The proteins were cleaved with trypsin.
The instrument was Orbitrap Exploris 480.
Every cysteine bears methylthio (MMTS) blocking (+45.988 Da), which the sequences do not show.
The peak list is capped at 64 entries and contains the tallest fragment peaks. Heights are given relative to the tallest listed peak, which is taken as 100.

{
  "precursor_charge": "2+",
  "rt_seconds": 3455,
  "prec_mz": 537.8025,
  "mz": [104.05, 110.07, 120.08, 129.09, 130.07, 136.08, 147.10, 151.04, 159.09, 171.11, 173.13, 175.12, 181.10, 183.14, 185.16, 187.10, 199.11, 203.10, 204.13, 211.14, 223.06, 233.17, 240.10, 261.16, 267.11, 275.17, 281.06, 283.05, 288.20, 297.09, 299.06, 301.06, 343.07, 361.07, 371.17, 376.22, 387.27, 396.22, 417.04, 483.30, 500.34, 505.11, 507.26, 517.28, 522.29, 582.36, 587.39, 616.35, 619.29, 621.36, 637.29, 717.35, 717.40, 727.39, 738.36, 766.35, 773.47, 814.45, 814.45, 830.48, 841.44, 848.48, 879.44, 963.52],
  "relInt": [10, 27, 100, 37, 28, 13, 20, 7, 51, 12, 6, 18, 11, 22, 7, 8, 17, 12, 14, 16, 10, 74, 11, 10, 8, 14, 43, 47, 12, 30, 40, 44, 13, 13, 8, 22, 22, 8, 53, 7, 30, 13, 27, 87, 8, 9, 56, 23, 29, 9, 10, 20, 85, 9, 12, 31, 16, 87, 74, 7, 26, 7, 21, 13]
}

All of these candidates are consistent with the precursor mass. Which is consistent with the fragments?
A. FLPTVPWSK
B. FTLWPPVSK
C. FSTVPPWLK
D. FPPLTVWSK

Choice A, FLPTVPWSK. Matched fragment ions of the b and y series: 5 for A, 1 for B, 0 for C and 2 for D.

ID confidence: 99%
Matched peaks:
m/z 517.28: y4
m/z 616.35: y5
m/z 717.40: y6
m/z 814.45: y7
m/z 261.16: b2
m/z 233.17: a2
m/z 120.08: F immonium
m/z 159.09: W immonium